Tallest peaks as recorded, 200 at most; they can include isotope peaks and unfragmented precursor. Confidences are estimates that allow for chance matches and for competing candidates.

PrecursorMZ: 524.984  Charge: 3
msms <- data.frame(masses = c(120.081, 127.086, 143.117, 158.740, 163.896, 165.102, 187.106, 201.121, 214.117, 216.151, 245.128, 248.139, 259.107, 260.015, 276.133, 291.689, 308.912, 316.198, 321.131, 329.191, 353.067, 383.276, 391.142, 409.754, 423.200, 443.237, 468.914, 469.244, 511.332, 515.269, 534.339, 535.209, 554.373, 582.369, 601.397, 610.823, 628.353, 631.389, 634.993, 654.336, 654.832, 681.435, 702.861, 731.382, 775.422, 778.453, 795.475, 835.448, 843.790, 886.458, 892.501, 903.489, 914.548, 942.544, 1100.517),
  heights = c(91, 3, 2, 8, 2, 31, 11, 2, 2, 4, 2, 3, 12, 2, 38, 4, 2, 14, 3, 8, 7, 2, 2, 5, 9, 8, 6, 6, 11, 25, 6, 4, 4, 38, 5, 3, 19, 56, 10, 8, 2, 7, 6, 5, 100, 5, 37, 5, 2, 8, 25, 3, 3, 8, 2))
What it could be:
1. RILQAVNFPFLVR | confident
Modifications: none; Chemical formula: C75H121N21O16; Theoretical neutral mass: 1571.9300 Da; Cleavages seen: 7 of 12; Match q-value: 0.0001; Organism: Homo sapiens; Neutral mass: 1571.930 Da; Stretches of unproven order: R1-L3, F10-R13
Annotated peaks:
534.339  y4
631.389  y5
316.198  y5^2+
778.453  y6
892.501  y7
383.276  b3
511.332  b4
582.369  b5
291.689  b5^2+
681.435  b6
795.475  b7
942.544  b8
127.086  b2-NH3^2+
554.373  a5
914.548  a8
214.117  VN internal
245.128  FP internal
120.081  imm(F)

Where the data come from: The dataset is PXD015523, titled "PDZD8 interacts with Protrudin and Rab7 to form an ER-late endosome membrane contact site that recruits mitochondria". The sample originates from Homo sapiens. The sample: strain: HCT116; material: cells; treatment: DSP crosslinking; extract: immunoprecipitation, on-bead tryptic digest. The protease here was trypsin. Acquired on Q Exactive Plus. Peaks come from MaxQuant's processed lists, in which most multiply charged fragments are given as 1+.